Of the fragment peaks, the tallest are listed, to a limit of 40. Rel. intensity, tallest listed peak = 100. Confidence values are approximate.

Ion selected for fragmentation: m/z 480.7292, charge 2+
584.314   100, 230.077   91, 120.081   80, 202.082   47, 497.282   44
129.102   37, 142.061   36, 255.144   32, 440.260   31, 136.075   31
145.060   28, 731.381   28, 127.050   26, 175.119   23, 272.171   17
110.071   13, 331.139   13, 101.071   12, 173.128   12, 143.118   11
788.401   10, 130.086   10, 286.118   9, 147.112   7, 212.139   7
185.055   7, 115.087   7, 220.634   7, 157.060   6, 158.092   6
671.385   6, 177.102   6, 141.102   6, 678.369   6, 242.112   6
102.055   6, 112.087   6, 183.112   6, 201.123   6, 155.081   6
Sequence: (+57.02)-DGFSGPAPR - favoured; D(+57.02)GFSGPAPR - outside chance
Positional isomers that this scan does not fully resolve.
Assigned peaks (best match): [(175.119, "y1"), (272.171, "y2"), (440.260, "y4"), (220.634, "y4^2+"), (497.282, "y5"), (584.314, "y6"), (731.381, "y7"), (788.401, "y8"), (230.077, "b2"), (158.092, "y1-17"), (255.144, "y2-17"), (145.060, "a1"), (202.082, "a2"), (155.081, "internal GP"), (242.112, "internal SGP"), (112.087, "imm(R-17)"), (120.081, "imm(F)")]

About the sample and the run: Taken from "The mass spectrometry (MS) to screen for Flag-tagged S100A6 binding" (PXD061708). Derived from Homo sapiens. The study looks for proteins that bind S100A6, to find regulatory factors linked to S100A6 in Hutchinson-Gilford progeria syndrome (HGPS) senescence. Flag-tagged S100A6 was expressed in HEK-293T cells and immunoprecipitated with anti-Flag. The pull-down was compared with a Flag-only control by LC-MS/MS. Proteolytic enzyme: trypsin. Note that the data were acquired on Q Exactive with HCD fragmentation.